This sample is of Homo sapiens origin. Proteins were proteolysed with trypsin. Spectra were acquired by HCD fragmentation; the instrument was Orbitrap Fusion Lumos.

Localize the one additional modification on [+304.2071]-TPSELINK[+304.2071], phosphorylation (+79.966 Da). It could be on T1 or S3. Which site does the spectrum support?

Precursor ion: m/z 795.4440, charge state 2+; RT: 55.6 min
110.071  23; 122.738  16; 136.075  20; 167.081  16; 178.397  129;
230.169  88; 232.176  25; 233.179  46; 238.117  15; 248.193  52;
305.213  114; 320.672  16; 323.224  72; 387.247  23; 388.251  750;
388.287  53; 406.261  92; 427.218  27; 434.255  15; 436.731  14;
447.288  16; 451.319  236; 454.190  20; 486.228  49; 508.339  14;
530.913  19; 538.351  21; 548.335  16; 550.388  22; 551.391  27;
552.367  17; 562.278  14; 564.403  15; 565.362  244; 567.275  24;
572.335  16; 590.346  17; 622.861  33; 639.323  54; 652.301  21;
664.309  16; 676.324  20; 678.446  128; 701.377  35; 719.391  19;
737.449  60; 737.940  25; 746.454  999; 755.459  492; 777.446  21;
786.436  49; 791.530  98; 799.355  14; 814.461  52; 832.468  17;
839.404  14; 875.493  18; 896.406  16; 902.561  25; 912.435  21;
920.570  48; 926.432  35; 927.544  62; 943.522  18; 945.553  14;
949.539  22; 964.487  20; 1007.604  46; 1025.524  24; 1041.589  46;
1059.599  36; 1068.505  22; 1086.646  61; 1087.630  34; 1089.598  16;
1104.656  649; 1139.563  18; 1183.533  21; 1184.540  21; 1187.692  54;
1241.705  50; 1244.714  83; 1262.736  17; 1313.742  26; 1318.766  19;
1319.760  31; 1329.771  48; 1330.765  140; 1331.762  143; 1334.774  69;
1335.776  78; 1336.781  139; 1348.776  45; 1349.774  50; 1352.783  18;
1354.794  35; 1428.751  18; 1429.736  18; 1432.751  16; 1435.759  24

site: T1 | peptide: [+304.2071]-T[+79.9663]PSELINK[+304.2071]. The site that agrees with b1 at 486.228, y6 at 1007.604 and y7 at 1104.656 is T1 and not S3.

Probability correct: 0.99
Fragment matches: [(451.319, "y1"), (565.362, "y2"), (678.446, "y3"), (791.530, "y4"), (920.570, "y5"), (1007.604, "y6"), (1104.656, "y7"), (486.228, "b1"), (799.355, "b4"), (912.435, "b5"), (1025.524, "b6"), (1139.563, "b7"), (548.335, "y2-17"), (902.561, "y5-18"), (1086.646, "y7-18"), (1087.630, "y7-17"), (572.335, "b3-98"), (652.301, "b3-18"), (701.377, "b4-98"), (814.461, "b5-98"), (927.544, "b6-98"), (1041.589, "b7-98"), (746.454, "prec-98^2"), (786.436, "prec-18^2"), (427.218, "int. PSEL"), (305.213, "cleaved tag")]